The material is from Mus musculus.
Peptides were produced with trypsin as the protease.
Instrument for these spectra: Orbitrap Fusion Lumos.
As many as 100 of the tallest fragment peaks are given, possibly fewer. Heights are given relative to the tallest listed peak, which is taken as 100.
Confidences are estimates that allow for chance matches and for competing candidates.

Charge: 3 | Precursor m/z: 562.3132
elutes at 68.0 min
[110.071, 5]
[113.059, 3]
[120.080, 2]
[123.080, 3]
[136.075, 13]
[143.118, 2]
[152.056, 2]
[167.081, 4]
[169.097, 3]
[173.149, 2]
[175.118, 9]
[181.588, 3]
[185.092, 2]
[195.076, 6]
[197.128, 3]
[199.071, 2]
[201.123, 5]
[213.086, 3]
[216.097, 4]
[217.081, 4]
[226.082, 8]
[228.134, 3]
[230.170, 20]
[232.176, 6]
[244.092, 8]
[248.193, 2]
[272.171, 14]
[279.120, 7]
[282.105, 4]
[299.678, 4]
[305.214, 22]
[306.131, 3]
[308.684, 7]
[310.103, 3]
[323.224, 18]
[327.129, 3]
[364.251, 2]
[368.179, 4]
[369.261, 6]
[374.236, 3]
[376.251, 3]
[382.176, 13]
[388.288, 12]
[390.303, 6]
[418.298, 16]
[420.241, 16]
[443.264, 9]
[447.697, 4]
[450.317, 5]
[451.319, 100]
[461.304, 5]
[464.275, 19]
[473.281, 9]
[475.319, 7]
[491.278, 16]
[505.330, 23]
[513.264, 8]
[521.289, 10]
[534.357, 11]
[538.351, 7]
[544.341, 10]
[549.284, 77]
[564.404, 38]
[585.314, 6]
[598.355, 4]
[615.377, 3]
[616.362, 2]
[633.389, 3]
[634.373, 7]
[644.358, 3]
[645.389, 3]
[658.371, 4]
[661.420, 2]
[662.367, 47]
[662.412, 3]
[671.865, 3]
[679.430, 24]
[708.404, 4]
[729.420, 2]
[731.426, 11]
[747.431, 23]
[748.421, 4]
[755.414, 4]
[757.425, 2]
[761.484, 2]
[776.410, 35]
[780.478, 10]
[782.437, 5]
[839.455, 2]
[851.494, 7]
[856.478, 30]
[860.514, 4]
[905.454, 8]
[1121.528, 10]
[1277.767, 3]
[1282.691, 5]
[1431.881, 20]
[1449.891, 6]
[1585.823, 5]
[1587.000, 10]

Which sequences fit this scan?
(+304.21)-DEINETDLK(+304.21)
Probability: 99%

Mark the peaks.
451.32 [y1], 564.40 [y2], 679.43 [y3], 780.48 [y4], 420.24 [b1], 549.28 [b2], 662.37 [b3], 776.41 [b4], 905.45 [b5], 1121.53 [b7], 661.42 [y3-H2O], 644.36 [b3-H2O], 521.29 [a2], 634.37 [a3], 305.21 [cleaved tag]